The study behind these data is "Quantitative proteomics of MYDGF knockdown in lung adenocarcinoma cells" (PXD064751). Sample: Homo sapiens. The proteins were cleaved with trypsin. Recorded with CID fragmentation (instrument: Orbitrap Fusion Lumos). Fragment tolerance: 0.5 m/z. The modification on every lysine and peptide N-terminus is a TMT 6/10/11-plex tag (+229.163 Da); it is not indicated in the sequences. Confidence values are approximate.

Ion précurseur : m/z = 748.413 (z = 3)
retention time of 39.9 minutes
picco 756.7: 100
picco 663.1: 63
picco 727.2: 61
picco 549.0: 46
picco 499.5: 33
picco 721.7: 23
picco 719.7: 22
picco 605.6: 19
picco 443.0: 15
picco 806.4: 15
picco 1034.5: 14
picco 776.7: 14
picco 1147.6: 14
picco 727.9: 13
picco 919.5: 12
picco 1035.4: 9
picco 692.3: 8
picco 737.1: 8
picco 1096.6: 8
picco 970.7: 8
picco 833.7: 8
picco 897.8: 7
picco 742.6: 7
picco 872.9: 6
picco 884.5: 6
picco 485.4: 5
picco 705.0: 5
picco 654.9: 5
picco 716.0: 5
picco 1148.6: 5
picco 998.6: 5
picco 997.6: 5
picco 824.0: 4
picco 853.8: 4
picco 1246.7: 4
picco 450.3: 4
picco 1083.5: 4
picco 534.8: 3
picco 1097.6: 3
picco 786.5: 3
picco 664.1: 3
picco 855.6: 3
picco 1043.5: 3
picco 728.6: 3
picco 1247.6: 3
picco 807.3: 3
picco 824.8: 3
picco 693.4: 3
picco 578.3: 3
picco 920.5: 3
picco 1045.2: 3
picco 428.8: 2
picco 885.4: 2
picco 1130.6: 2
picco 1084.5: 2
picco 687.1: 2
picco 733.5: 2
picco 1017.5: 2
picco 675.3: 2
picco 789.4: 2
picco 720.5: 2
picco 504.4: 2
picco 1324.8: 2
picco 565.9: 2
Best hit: RGELAQLVIDLNNQM[Oxidation]QR 99%
Calculated monoisotopic mass: 2242.2055 Da; Intensity explained: 52%; Backbone bonds with an ion: 9 of 16; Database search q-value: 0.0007; From protein: Autophagy-related protein 16-1 (ATG16L1, Q676U5); Neutral mass: 2242.217 Da; Stretches of unproven order: R1-Q6, M15-R17
Peak assignments:
  450.3 y3
  578.3 y4
  692.3 y5
  806.4 y6
  919.5 y7
  1034.5 y8
  1147.6 y9
  1246.7 y10
  884.5 b6
  443.0 b6 2+
  997.6 b7
  499.5 b7 2+
  1096.6 b8
  549.0 b8 2+
  605.6 b9 2+
  1324.8 b10
  663.1 b10 2+
  719.7 b11 2+
  776.7 b12 2+
  833.7 b13 2+
  675.3 y5-NH3
  789.4 y6-NH3
  1130.6 y9-NH3
  693.4 y5 iso1
  807.3 y6 iso1
  885.4 b6 iso1
  1035.4 y8 iso1
  1097.6 b8 iso1
  1148.6 y9 iso1
  1247.6 y10 iso1